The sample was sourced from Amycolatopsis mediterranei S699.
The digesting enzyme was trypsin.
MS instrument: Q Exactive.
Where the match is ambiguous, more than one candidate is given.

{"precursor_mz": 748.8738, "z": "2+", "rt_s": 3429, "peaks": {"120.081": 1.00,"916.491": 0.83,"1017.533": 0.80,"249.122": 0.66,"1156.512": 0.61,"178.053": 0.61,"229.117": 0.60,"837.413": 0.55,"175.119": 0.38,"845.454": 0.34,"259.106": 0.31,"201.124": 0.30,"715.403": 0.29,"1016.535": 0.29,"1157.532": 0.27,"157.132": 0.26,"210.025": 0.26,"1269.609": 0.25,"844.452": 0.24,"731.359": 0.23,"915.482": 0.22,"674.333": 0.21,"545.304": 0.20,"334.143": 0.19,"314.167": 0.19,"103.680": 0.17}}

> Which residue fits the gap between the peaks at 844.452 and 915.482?
The observed gap, 71.030, agrees with the residue mass of alanine (A), 71.037.

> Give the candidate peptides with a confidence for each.
1. EFGFTAEAVVEAAR, 0.99

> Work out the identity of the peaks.
175.12 y1; 545.30 y5; 715.40 y7; 844.45 y8; 915.48 y9; 1016.54 y10; 334.14 b3; 259.11 b2-18; 249.12 a2; 120.08 imm. F

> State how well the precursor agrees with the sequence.
A theoretical m/z of 748.8726 puts the error at +1.6 ppm.

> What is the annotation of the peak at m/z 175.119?
The peak at m/z 175.119 is the ion y1, which here means the last residue (R), charge 1+.

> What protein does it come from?
Transketolase (RAM_14275, A0A9R0NVE1), residues 678 to 691.

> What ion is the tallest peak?
That peak, m/z 120.081, is imm. F: the immonium ion of phenylalanine.